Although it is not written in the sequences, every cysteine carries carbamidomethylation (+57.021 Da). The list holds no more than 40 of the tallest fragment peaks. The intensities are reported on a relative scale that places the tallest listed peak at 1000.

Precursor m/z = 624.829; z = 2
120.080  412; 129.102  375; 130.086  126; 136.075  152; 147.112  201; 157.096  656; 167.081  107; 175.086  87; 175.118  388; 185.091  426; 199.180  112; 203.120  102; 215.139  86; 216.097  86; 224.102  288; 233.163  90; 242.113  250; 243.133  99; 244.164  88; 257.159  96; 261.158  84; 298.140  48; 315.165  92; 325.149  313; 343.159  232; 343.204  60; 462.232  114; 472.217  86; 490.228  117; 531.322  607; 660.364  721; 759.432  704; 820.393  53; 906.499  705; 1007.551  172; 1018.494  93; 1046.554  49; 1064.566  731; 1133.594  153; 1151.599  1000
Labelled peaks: y(1) 175.118 | y(5) 531.322 | y(6) 660.364 | y(7) 759.432 | y(8) 906.499 | y(9) 1007.551 | y(10) 1064.566 | y(11) 1151.599 | b(2) 185.091 | b(3) 242.113 | b(4) 343.159 | b(5) 490.228 | y(2)-NH3 257.159 | y(10)-H2O 1046.554 | y(11)-H2O 1133.594 | b(2)-H2O 167.081 | b(3)-H2O 224.102 | b(4)-H2O 325.149 | b(5)-H2O 472.217 | a(2) 157.096 | a(4) 315.165 | a(5) 462.232 | imm. F 120.080
Top candidate: PSGTFVEGSIVR [99%]
Mods: none; Intensity explained: 81%; Bond coverage: 8 of 11; Species: Mus musculus; Precursor neutral mass: 1247.643 Da; Stretches of unproven order: G8-V11

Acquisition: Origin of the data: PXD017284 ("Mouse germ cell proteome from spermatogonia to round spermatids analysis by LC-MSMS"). The sample comes from Mus musculus. Experimental condition: material: male germ cells; fraction: fraction 3. The digestion used trypsin. Precursors were fragmented using HCD; instrument: Q Exactive HF.